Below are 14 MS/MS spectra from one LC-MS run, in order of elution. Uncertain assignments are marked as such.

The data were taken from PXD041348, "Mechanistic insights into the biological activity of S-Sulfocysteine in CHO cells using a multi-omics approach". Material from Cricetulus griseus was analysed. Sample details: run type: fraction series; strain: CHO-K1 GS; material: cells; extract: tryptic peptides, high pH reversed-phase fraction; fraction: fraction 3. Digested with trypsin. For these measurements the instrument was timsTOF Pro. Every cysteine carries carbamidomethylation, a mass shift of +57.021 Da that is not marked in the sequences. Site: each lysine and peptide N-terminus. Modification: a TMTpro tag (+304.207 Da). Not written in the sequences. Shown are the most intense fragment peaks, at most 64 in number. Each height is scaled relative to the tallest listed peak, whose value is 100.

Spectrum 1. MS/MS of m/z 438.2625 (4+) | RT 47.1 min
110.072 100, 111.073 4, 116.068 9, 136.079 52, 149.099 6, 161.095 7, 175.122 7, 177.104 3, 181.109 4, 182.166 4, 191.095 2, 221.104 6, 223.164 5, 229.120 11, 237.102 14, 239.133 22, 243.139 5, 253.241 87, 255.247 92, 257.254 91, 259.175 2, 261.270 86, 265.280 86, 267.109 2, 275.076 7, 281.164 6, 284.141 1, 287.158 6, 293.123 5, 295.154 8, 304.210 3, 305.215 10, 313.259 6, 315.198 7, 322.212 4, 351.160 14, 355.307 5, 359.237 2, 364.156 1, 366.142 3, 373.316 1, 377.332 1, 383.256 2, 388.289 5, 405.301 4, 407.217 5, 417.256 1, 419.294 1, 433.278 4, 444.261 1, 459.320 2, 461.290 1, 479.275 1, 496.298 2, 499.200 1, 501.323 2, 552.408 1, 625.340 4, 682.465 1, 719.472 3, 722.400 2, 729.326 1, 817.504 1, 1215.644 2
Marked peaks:
175.122: y1 +R
359.237: y3 +AI
496.298: y4 +H
625.340: y5 +E
722.400: y6 +P
433.278: b1 +Q
479.275: y4-NH3
110.072: immonium H
305.215: tag ion
Peptide candidates:
1. QKYPEHAIR (highly likely)

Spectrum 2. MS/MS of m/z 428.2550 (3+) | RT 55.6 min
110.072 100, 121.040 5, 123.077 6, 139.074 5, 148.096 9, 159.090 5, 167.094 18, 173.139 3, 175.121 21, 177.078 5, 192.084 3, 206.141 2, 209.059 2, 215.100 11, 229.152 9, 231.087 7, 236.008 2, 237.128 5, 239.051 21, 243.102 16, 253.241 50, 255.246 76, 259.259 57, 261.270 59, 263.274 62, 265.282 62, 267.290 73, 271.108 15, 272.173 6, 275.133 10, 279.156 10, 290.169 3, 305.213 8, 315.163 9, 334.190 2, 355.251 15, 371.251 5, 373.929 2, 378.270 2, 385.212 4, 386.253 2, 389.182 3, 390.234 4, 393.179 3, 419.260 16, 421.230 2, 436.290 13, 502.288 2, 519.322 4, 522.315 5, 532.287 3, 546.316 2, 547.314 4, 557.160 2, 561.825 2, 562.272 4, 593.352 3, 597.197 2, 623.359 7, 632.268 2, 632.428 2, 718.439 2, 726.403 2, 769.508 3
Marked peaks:
175.121: y1 +R
272.173: y2 +P
522.315: y4 +HL
623.359: y5 +T
419.260: b1 +N
547.314: b2 +Q
718.439: y6-H2O
546.316: b7-NH3²⁺
519.322: a2
110.072: immonium H
305.213: tag ion
Peptide candidates:
1. NQLTHLPR (highly likely)

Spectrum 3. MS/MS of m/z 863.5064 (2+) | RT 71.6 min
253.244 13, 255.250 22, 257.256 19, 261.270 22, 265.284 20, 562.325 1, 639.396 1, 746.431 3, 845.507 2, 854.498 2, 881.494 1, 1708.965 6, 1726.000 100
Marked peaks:
639.396: y3 +STK
881.494: y5 +NQ
746.431: b4
845.507: b5 +V
854.498: prec-H2O²⁺
1726.000: prec
Peptide candidates:
1. EQALVNQSTK (highly likely)

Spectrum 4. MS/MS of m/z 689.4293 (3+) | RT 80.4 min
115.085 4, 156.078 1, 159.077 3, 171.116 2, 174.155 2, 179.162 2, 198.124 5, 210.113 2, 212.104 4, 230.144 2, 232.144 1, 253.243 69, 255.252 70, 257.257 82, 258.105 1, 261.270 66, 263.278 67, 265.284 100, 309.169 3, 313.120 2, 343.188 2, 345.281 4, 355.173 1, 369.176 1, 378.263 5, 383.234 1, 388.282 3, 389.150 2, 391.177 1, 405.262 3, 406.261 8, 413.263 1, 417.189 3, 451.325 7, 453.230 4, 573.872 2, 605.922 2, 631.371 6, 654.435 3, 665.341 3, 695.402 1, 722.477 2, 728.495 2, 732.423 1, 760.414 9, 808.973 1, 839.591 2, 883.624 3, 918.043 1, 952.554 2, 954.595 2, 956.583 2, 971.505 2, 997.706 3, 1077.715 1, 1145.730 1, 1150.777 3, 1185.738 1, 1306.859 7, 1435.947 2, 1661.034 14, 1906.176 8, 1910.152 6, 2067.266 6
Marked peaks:
451.325: y1 +K
883.624: y2 +K
1306.859: y7
1661.034: y10 +PQE
406.261: b1 +T
631.371: b3 +PQ
760.414: b4 +E
971.505: b7 +PGG
378.263: a1
732.423: a4
Peptide candidates:
1. TPQEPGGVLKK (highly likely)

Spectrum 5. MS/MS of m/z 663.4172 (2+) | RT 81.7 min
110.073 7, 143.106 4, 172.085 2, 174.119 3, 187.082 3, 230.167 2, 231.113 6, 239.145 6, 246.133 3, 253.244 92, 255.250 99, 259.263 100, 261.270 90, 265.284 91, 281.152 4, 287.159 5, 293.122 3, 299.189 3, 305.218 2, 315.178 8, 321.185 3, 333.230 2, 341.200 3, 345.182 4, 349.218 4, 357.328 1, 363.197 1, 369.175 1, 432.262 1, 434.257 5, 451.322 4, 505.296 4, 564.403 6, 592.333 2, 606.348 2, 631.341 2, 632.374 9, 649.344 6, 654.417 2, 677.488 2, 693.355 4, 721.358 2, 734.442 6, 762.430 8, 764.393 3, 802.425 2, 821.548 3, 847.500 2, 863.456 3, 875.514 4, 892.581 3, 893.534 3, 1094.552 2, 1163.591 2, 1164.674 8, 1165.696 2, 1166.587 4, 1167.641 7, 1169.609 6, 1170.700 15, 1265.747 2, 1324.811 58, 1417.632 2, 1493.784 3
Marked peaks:
451.322: y1 +K
564.403: y2 +L
677.488: y3 +I
821.548: y5 +SG
892.581: y6 +A
434.257: b1 +E
505.296: b2 +A
592.333: b3 +S
649.344: b4 +G
762.430: b5 +I
875.514: b6 +L
631.341: b4-H2O
734.442: a5
654.417: prec-H2O²⁺
Peptide candidates:
1. EASGILK (highly likely)
Another precursor seems to contribute: CLDAVVSTR [z=2] - y3 363.197, y6 632.374, b3 693.355, b4 764.393, b5 863.456

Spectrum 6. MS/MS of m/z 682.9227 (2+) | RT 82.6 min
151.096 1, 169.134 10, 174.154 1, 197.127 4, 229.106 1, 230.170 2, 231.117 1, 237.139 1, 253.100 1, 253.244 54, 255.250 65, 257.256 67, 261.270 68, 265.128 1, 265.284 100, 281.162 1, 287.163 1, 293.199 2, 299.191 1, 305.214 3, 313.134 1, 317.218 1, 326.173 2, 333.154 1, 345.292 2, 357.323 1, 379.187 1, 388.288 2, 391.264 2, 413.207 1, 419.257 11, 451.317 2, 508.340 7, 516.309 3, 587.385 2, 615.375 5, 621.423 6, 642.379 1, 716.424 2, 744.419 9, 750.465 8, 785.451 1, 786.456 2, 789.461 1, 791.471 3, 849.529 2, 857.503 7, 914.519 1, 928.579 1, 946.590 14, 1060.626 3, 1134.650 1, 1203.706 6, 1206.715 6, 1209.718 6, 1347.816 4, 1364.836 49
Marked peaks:
451.317: y1 +K
508.340: y2 +G
621.423: y3 +L
750.465: y4 +E
849.529: y5 +V
946.590: y6 +P
419.257: b1 +N
516.309: b2 +P
615.375: b3 +V
744.419: b4 +E
857.503: b5 +L
914.519: b6 +G
928.579: y6-H2O
391.264: a1
587.385: a3
716.424: a4
1364.836: prec
305.214: tag ion
Peptide candidates:
1. NPVELGK (highly likely)
Protein: Aldose 1-epimerase (Galm, G3HSZ6)

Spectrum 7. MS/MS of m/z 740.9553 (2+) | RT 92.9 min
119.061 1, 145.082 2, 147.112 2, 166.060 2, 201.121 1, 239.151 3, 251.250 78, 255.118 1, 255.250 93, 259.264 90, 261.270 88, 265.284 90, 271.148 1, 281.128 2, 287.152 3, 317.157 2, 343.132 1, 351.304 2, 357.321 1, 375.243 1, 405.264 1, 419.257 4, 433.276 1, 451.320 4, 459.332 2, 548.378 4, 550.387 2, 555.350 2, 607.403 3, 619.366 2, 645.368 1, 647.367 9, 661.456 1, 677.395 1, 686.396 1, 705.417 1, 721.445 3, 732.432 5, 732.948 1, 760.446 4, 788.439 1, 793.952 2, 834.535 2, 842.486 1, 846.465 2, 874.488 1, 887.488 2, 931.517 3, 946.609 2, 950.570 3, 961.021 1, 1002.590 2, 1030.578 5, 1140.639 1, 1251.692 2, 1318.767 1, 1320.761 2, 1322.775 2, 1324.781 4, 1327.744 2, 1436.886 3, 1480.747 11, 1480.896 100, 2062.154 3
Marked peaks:
451.320: y1 +K
550.387: y2 +V
607.403: y3 +G
721.445: y4 +N
834.535: y5 +I
419.257: b1 +N
647.367: b3 +LD
760.446: b4 +I
874.488: b5 +N
931.517: b6 +G
1030.578: b7 +V
619.366: a3
1002.590: a7
732.432: prec-NH3²⁺
1480.896: prec
Peptide candidates:
1. NLDINGVK (highly likely)
Protein: SAFB-like transcription modulator (Sltm, A0A8C2MUB2)

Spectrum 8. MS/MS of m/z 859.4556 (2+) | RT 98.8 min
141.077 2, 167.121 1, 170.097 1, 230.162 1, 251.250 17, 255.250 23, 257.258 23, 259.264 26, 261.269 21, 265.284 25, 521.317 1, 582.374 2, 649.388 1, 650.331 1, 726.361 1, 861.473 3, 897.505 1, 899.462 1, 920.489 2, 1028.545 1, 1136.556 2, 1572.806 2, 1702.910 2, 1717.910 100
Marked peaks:
897.505: y5
1028.545: y6 +M
920.489: b6
1136.556: b8 +TD
1717.910: prec
Peptide candidates:
1. DVNGMVTDMK (highly likely)

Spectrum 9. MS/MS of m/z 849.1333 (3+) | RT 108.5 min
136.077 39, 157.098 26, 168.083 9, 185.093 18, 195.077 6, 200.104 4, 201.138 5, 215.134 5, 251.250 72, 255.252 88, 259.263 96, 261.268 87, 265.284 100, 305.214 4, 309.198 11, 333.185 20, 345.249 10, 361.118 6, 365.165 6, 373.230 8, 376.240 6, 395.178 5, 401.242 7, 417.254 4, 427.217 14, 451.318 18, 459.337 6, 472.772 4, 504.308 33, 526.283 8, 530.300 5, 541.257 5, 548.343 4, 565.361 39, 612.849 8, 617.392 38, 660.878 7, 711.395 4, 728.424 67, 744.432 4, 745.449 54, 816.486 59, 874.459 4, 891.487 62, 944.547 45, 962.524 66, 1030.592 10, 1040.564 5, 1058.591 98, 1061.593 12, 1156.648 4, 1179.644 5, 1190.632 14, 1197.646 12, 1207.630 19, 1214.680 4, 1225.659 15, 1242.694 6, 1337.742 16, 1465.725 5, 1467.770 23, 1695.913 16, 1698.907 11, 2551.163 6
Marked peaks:
451.318: y1 +K
565.361: y2 +N
728.424: y3 +Y
891.487: y4 +Y
962.524: y5 +A
1061.593: y6 +V
1190.632: y7 +E
504.308: b2 +AQ
617.392: b3 +I
745.449: b4 +Q
816.486: b5 +A
944.547: b6 +Q
1058.591: b7 +N
711.395: y3-NH3
874.459: y4-NH3
1337.742: b10-H2O
1467.770: b11-NH3
1030.592: a7
157.098: int PS-CO
185.093: int PS
200.104: int QA
427.217: int PSIE
526.283: int PSIEV
136.077: immonium Y
305.214: tag ion
Peptide candidates:
1. AQIQAQNPSIEVAYYNK (almost certain)
Protein: Sidoreflexin (Sfxn3, G3IDB0)

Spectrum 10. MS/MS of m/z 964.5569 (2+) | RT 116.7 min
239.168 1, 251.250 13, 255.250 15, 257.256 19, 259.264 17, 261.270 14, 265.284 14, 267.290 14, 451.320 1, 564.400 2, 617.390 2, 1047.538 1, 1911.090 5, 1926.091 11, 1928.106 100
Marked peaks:
451.320: y1 +K
564.400: y2 +L
617.390: b4
1047.538: b8
1928.106: prec
Peptide candidates:
1. AGALNSNDAFVLK (highly likely)

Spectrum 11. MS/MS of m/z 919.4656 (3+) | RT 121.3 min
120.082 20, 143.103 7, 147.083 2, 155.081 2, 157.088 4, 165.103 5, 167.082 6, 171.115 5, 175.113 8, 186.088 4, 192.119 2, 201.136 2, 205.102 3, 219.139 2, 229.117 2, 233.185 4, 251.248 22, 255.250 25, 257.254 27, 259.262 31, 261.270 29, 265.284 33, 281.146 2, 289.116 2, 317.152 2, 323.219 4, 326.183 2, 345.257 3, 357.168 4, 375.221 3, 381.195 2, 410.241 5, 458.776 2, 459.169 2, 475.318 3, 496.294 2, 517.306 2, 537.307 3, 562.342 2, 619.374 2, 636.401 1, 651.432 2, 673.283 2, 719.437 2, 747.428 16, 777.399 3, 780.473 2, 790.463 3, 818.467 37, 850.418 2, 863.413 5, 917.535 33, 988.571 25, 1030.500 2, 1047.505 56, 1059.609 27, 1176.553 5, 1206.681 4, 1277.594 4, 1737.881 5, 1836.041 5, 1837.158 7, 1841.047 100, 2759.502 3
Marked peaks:
517.306: y5
863.413: y9
1047.505: y11 +PS
1176.553: y12 +E
1277.594: y13 +T
475.318: b2 +VA
619.374: b4 +SG
747.428: b5 +Q
818.467: b6 +A
917.535: b7 +V
988.571: b8 +A
1059.609: b9 +A
1206.681: b10 +F
719.437: a5
120.082: immonium F
Peptide candidates:
1. VASGQAVAAFCLTEPSSGSDAASIR (almost certain)
Protein: Very long-chain specific acyl-CoA dehydrogenase, mitochondrial (Acadvl, G3GYA2)

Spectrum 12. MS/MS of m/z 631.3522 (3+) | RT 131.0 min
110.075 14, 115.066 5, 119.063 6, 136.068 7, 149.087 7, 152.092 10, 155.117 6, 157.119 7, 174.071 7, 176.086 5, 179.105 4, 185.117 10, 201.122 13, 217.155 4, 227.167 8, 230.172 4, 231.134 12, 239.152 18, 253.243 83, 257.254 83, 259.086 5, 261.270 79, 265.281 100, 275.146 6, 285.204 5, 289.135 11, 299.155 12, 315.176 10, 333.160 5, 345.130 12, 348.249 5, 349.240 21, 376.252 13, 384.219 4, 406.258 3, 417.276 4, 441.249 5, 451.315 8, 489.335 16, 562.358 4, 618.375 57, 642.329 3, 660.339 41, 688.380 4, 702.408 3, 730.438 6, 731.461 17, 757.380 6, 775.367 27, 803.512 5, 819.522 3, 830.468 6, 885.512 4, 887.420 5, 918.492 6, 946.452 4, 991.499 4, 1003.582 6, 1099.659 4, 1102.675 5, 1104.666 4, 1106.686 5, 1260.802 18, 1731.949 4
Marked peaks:
660.339: y6
775.367: y7 +D
376.252: b1 +A
489.335: b2 +I
618.375: b3 +E
731.461: b4 +L
642.329: y6-H2O
1099.659: b8-H2O
Peptide candidates:
1. AIELATTLDGSLNNR (highly likely)

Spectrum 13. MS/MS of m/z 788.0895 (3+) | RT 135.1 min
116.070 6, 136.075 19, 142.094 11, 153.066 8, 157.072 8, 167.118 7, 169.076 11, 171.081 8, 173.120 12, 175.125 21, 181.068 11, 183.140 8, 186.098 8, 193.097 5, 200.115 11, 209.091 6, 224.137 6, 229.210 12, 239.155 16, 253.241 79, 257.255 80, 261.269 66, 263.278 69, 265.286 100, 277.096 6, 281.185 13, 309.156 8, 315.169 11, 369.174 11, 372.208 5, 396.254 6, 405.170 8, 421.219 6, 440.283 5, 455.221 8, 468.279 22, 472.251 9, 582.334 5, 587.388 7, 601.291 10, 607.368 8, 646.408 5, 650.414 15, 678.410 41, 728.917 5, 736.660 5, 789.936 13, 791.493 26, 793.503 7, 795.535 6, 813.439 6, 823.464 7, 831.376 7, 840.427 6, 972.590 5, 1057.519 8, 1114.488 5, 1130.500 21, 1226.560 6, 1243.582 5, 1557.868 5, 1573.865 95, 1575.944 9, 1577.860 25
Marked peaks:
472.251: y4
601.291: y5 +E
831.376: y7 +TE
1130.500: y10 +GQN
1243.582: y11 +I
468.279: b1 +Y
678.410: b3 +PL
791.493: b4 +L
455.221: y4-NH3
1226.560: y11-NH3
440.283: a1
650.414: a3
136.075: immonium Y
Peptide candidates:
1. YPLLLQSIGQNTEEPAER (highly likely)

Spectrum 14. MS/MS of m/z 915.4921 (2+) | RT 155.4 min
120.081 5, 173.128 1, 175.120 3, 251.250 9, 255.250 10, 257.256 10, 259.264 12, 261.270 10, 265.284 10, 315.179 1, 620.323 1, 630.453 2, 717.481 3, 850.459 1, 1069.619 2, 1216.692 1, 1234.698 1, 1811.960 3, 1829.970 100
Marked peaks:
175.120: y1 +R
620.323: b3 +EAD
1829.970: prec
120.081: immonium F
Peptide candidates:
1. EADIQNFVSFISR (about even)